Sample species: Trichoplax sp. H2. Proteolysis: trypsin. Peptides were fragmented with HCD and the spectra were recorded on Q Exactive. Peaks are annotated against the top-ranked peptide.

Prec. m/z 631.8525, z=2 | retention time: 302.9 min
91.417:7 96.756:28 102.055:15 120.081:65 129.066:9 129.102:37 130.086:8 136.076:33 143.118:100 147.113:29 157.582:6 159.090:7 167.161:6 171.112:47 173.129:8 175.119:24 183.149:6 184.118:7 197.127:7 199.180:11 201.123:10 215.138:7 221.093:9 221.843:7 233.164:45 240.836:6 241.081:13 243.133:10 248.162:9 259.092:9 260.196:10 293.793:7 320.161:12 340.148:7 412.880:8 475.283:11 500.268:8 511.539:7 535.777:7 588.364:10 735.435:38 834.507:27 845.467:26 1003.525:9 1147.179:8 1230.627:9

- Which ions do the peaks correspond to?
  {"y1": 147.113, "y2": 248.162, "y4": 475.283, "y5": 588.364, "y6": 735.435, "y7": 834.507, "b2": 171.112, "y1-H2O": 129.102, "y1-NH3": 130.086, "a2": 143.118, "internal-LT-H2O": 197.127, "internal-LT": 215.138, "internal-EE-H2O": 241.081, "internal-IE": 243.133, "internal-EE": 259.092, "E immonium": 102.055, "F immonium": 120.081}

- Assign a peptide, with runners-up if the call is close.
  - GIEEVFLNLTK (99%)

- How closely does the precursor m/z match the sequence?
  m/z (calc) = 631.8532; error = -1.1 ppm.